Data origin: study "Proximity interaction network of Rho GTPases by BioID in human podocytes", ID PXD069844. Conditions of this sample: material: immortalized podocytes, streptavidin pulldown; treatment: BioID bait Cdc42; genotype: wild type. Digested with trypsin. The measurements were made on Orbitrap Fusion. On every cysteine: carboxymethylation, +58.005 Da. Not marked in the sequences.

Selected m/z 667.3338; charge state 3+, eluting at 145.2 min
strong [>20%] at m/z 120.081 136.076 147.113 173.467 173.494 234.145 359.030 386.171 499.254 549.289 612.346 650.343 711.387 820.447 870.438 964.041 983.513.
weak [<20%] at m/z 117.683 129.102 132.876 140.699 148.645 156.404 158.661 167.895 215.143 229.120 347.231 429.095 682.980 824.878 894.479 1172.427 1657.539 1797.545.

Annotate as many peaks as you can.
  120.08 imm. F
  129.10 y1-H2O
  136.08 imm. Y
  147.11 y1
  229.12 b2
  234.15 y2
  347.23 y3
  386.17 DAQA internal
  499.25 b5
  549.29 y5
  612.35 b6
  650.34 y6
  820.45 y8
  870.44 b8
  983.51 y9

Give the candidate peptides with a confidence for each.
IDAQAIEEFYGLTSDISK
P(correct): 0.99